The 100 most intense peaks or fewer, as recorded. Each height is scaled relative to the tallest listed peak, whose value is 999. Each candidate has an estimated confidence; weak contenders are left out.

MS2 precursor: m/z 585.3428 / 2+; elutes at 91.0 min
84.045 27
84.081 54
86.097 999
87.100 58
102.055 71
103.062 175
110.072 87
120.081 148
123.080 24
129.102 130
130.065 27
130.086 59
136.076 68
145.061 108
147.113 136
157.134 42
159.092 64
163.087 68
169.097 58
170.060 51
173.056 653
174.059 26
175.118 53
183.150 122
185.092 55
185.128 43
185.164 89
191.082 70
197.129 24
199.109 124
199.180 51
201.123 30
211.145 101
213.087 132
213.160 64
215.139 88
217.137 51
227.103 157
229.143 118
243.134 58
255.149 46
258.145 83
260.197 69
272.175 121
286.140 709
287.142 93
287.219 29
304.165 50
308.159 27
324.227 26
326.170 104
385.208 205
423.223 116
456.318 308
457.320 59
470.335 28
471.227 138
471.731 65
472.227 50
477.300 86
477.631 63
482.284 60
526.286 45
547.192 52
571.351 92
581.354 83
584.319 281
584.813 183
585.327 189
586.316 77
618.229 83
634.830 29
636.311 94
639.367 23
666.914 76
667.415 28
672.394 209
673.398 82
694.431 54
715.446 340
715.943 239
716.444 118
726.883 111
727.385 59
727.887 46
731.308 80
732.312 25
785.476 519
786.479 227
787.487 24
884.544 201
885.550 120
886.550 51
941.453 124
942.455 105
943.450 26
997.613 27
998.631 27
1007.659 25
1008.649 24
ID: (+43.01)-ELVITDPVIK
Probability correct: 99%
PTMs: carbamylation on the N-terminus | Calculated mass: 1168.6703 Da | Precursor mass error: +0.6 ppm | Bonds covered: 7 of 9 | From protein: Arginine-glutamic acid dipeptide repeats protein (RERE, Q9P2R6) | Protein's organism: Homo sapiens | Observed mass: 1168.671 Da
Ion assignments:
  84.045 imm. E-H2O
  84.081 imm. K-NH3
  86.097 imm. L/I
  87.100 imm. L/I isotope
  102.055 imm. E
  129.102 y1-H2O
  130.086 y1-NH3
  145.061 a1
  147.113 y1
  173.056 b1
  174.059 b1 isotope
  185.092 int DP-CO
  185.164 int LV-CO
  197.129 int PV
  213.087 int DP
  213.160 int LV
  215.139 int IT
  258.145 a2
  260.197 y2
  286.140 b2
  287.142 b2 isotope
  385.208 b3
  456.318 y4
  457.320 y4 isotope
  672.394 y6
  673.398 y6 isotope
  785.476 y7
  786.479 y7 isotope
  787.487 y7 2nd isotope
  884.544 y8
  885.550 y8 isotope
  886.550 y8 2nd isotope

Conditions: Source species: Homo sapiens. Conditions of this sample: strain: U2OS; treatment: hydroxyurea; time: 24 h; extract: His10-SUMO-2 conjugate purification (denaturing). Cleavage enzyme: trypsin. Fragment ions were generated by HCD.